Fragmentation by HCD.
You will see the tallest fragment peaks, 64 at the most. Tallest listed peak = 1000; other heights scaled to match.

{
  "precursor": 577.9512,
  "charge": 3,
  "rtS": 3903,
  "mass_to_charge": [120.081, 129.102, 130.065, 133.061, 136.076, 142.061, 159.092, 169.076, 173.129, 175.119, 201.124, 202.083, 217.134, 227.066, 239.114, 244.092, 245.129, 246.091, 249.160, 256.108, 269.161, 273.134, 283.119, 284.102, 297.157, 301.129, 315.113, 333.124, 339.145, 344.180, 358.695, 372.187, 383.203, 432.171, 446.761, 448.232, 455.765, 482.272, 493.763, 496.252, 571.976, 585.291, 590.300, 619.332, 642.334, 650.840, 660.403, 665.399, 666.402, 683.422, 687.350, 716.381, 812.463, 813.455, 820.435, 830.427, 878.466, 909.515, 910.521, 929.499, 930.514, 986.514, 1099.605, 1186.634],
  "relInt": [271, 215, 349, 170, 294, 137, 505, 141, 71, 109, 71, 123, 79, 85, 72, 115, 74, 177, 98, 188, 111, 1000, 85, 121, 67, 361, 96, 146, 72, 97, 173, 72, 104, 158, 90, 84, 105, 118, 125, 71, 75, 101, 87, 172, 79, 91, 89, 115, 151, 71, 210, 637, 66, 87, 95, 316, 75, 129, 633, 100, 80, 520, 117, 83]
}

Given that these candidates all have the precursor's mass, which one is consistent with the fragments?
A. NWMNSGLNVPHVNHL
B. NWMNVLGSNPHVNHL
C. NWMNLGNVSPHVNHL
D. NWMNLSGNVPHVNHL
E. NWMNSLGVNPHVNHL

Answer: E

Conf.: 0.99
Labelled peaks: Imm-W at 159.09 | internal SL-CO at 173.13 | internal SL at 201.12 | internal NS at 202.08 | internal MN at 246.09 | y2 at 269.16 | a2 at 273.13 | b2-H2O at 283.12 | b2-NH3 at 284.10 | b2 at 301.13 | internal MNS-H2O at 315.11 | internal MNS at 333.12 | y6++ at 358.70 | internal NSLG at 372.19 | y3 at 383.20 | b3 at 432.17 | internal VNPH at 448.23 | y4 at 482.27 | y9++ at 493.76 | internal PHVNH at 585.29 | y5 at 619.33 | y12-NH3++ at 642.33 | y12++ at 650.84 | y6 at 716.38 | y7 at 830.43 | y8 at 929.50 | y9 at 986.51 | y10 at 1099.61 | y11 at 1186.63